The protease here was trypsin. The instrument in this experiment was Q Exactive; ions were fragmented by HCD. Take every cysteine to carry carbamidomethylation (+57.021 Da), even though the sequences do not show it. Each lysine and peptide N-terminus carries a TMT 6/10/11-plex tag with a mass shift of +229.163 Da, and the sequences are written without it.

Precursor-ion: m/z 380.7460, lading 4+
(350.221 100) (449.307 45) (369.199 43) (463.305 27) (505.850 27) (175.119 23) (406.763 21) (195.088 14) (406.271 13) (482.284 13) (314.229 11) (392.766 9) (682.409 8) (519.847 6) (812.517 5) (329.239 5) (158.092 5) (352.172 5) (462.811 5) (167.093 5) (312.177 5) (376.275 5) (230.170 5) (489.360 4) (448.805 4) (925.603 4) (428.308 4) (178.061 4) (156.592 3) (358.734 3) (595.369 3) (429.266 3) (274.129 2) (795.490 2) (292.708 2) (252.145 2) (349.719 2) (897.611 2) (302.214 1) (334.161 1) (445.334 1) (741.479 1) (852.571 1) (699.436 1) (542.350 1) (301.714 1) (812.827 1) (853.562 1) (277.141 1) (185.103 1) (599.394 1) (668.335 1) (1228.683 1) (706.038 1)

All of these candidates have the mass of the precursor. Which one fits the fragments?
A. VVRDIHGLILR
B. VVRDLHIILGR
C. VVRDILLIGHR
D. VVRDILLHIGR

Answer: C

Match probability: 99%
Fragment ions: 156.592 is y2^2; 158.092 is y1-NH3; 167.093 is GH-CO internal; 175.119 is y1; 185.103 is y3^2; 195.088 is GH internal; 230.170 is intact tag; 292.708 is b3^2; 312.177 is y2; 329.239 is b1; 350.221 is b4^2; 352.172 is y3-NH3; 369.199 is y3; 406.763 is b5^2; 428.308 is b2; 463.305 is b6^2; 482.284 is y4; 519.847 is b7^2; 595.369 is y5; 682.409 is b4-NH3; 699.436 is b4; 795.490 is b5-NH3; 812.517 is b5; 897.611 is a6; 925.603 is b6